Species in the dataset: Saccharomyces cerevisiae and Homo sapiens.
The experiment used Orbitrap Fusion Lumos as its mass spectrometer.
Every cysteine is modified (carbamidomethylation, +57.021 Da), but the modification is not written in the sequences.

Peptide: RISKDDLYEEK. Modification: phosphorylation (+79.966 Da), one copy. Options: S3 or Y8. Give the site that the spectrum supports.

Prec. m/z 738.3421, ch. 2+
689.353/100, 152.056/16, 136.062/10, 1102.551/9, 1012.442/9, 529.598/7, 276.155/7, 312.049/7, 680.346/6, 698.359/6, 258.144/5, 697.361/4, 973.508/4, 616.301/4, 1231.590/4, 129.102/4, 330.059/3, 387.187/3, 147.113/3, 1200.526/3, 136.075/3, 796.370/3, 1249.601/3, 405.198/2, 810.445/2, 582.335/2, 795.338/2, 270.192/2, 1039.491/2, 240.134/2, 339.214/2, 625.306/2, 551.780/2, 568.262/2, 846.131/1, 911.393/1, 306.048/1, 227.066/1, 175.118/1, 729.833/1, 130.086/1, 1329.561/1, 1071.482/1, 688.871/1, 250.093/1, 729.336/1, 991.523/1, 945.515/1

Placement on S3 fits b(6) at 795.338, y(6) at 796.370 and y(8) at 1039.491; placement on Y8 does not. The modification is on S3: RIS(+79.97)KDDLYEEK.

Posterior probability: 99%
Assigned peaks: y(1)-H2O = 129.102, y(1)-NH3 = 130.086, imm. Y = 136.075, y(1) = 147.113, y(2)-H2O = 258.144, b(2) = 270.192, y(2) = 276.155, b(3)-H3PO4 = 339.214, y(3)-H2O = 387.187, y(3) = 405.198, b(9)-H3PO4^2+ = 551.780, y(4) = 568.262, b(5)-H3PO4 = 582.335, b(10)-H3PO4^2+ = 616.301, parent-H3PO4^2+ = 689.353, b(6)-H3PO4 = 697.361, parent-H2O^2+ = 729.336, parent-NH3^2+ = 729.833, b(6) = 795.338, y(6) = 796.370, b(7)-H3PO4 = 810.445, y(7) = 911.393, b(8)-H3PO4 = 973.508, y(8) = 1039.491, b(8) = 1071.482, b(9)-H3PO4 = 1102.551, b(9) = 1200.526, b(10)-H3PO4 = 1231.590, b(10) = 1329.561